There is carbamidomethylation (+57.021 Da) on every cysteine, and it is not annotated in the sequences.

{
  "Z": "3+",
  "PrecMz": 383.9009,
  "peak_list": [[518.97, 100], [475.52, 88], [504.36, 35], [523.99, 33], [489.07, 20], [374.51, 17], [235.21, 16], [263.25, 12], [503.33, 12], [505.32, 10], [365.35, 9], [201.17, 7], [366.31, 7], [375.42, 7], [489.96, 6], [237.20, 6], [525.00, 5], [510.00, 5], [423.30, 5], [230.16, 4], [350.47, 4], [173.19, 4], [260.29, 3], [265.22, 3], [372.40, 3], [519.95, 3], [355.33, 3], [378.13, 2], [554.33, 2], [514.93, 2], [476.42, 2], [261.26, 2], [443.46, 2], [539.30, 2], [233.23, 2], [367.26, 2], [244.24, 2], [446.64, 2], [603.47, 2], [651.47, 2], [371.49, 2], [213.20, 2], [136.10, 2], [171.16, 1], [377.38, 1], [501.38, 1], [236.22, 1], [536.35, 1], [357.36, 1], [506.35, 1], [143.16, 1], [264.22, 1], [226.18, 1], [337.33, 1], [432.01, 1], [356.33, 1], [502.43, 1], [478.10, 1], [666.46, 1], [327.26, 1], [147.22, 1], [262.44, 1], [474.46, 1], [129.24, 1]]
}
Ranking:
  LSGIKDIYIK (almost certain, 99%)
Modifications: none; Chemical formula: C54H92N12O15; Precursor mass error: +0.3 ppm; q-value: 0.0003; Measured neutral mass: 1148.681 Da; Residues whose order the peaks leave open: G3-I7, I9-K10
Annotated peaks: a2+ (173.19); b2+ (201.17); a3+ (230.16); y2+ (260.29); precursor-H2O+++ (378.13); y3+ (423.30); y8++ (475.52); y9++ (518.97)

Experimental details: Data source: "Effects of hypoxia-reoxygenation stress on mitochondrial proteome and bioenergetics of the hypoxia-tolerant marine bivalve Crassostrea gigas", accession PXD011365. Sample: Magallana gigas. Recorded for this sample: material: gill mitochondria; extract: phosphoprotein-enriched mitochondrial proteins. The proteins were cleaved with trypsin. Fragment m/z values are accurate only to about 0.5.